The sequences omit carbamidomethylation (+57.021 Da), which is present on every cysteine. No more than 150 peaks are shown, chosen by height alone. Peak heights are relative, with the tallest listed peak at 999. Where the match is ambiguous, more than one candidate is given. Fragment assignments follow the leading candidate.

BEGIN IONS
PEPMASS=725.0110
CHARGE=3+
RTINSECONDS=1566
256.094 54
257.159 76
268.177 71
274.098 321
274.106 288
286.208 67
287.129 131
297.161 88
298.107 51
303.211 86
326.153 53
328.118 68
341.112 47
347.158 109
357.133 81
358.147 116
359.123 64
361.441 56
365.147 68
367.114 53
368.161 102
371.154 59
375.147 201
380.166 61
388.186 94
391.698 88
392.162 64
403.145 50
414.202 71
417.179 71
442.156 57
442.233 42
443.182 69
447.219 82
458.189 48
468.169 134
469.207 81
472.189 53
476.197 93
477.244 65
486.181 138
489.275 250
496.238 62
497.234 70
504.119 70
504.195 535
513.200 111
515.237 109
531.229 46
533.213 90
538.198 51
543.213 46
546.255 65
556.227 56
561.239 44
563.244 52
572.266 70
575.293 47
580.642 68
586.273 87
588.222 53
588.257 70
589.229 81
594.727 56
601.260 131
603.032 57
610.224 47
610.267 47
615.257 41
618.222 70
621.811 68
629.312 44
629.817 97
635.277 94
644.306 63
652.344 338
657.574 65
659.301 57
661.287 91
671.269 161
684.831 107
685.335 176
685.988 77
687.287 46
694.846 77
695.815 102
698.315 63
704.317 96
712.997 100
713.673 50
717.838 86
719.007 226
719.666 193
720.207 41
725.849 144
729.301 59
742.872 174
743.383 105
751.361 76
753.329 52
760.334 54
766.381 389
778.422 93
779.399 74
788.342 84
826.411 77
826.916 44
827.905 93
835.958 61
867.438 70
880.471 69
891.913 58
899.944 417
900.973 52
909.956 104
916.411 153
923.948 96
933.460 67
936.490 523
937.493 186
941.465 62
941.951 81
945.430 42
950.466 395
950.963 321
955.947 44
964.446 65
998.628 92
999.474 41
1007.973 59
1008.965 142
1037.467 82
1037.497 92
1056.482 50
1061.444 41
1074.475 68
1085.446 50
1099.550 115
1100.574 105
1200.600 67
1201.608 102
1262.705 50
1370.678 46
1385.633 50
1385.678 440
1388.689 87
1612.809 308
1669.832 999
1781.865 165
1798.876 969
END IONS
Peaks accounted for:
303.211	y2 +KR
489.275	y4 +GE
652.344	y5 +Y
766.381	y6 +N
936.490	y8 +GL
1099.550	y9 +Y
1200.600	y10 +T
629.312	y11++ +G
1385.678	y12 +Q
742.872	y13++ +V
1612.809	y15 +GA
1669.832	y16 +G
1798.876	y17 +E
899.944	y17++
950.466	y18++ +T
1007.973	y19++ +D
274.106	b3 +TGD
375.147	b4 +T
504.195	b5 +E
788.342	b9
916.411	b10 +Q
1074.475	b12 +GT
684.831	y12-NH3++
826.411	y16-H2O++
1781.865	y17-NH3
941.465	y18-H2O++
941.951	y18-NH3++
999.474	y19-NH3++
256.094	b3-H2O
357.133	b4-H2O
486.181	b5-H2O
543.213	b6-H2O
671.269	b8-H2O
347.158	a4
476.197	a5
719.007	parent-H2O+++
403.145	internal-GDTE
685.335	y12-NH3++ M+1
826.916	y16-H2O++ M+1
937.493	y8 M+1
950.963	y18++ M+1
Shortlist: {"TGDTEGGAVQGTYGLNYGEKR": "99%"}
Mass error: +1.3 ppm
Neutral mass: 2172.011 Da

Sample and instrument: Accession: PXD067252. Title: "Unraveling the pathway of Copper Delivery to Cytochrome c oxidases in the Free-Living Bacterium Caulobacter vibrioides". The sample analysed here came from Caulobacter vibrioides NA1000. Recorded for this sample: strain: NA1000; material: whole cells. The protease here was trypsin. Source instrument: timsTOF Pro.